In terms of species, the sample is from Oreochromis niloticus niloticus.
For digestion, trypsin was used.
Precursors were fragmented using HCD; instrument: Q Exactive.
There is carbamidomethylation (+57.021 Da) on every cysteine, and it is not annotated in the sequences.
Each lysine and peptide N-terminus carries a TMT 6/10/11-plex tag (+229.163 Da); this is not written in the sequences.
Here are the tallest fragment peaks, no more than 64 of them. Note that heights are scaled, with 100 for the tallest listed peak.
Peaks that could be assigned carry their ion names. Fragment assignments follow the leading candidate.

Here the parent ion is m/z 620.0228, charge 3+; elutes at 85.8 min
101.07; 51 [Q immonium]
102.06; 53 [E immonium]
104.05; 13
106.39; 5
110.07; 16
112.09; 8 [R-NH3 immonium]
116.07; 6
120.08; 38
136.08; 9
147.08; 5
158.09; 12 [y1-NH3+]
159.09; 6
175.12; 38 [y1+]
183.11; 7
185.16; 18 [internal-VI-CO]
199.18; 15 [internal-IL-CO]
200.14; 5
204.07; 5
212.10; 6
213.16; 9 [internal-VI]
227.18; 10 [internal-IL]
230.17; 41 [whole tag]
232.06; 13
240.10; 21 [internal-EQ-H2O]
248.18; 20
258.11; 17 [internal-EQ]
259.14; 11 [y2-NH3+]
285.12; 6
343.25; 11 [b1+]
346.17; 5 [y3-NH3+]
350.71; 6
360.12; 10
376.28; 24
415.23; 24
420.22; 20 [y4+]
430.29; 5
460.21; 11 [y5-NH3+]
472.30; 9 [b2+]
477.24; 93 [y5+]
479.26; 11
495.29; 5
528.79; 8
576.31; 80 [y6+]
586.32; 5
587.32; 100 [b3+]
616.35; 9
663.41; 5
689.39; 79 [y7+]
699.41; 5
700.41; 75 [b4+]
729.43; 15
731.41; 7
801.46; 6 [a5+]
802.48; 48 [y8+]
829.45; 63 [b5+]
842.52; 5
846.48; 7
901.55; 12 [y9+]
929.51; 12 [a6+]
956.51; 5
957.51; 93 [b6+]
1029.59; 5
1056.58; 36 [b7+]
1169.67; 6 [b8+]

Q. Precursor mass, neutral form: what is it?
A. 1857.047 Da, the result of (m/z minus 1.00728) times 3.

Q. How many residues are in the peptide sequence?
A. Peptide length = 15 residues.

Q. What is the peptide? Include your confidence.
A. LEDIEQVILVGGSTR - secure, 99%